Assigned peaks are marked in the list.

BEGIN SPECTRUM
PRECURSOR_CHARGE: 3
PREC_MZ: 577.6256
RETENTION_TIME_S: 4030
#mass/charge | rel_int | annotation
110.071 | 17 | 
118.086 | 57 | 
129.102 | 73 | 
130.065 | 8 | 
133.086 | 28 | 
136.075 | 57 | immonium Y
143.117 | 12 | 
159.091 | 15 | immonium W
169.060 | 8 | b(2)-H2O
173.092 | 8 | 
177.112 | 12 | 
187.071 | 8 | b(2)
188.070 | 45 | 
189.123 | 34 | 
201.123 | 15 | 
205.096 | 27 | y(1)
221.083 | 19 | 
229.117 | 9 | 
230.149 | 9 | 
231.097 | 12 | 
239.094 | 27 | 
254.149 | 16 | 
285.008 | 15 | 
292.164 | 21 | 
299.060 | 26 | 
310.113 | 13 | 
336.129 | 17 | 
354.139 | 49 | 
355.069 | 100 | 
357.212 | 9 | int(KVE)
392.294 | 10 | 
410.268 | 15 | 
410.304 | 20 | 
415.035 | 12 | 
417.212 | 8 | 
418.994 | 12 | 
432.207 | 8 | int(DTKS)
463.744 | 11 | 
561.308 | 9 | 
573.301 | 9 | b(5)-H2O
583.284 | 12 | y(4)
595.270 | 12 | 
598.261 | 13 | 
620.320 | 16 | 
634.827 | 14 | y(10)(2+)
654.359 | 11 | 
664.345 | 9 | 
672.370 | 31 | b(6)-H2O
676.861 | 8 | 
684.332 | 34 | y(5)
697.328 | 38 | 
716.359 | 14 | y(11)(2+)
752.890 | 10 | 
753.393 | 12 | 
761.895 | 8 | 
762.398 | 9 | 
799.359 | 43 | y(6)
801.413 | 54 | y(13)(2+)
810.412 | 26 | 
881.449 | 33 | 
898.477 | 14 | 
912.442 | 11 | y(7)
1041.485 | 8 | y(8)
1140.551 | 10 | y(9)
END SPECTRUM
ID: EGIYKVEIDTKSYW
Assignment confidence: leaning, 75%
Next best: EGLYKVELDTKSYW (doubtful, 20%)
The I/L forms fit the peaks equally well.
Precursor neutral mass: 1729.855 Da

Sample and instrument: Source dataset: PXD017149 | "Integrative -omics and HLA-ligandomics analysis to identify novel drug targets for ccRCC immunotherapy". The sample was taken from Homo sapiens. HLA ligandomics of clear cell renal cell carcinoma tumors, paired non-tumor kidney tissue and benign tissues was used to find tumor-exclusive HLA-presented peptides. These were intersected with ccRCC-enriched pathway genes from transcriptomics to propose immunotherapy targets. The sample: material: tumor tissue; clinical group: clear cell renal cell carcinoma; extract: HLA class II peptides (Tü39 and L243 immunoprecipitation). Keep in mind that nobody digested this sample with a protease before measuring it. MS/MS on LTQ Orbitrap, fragmentation by HCD.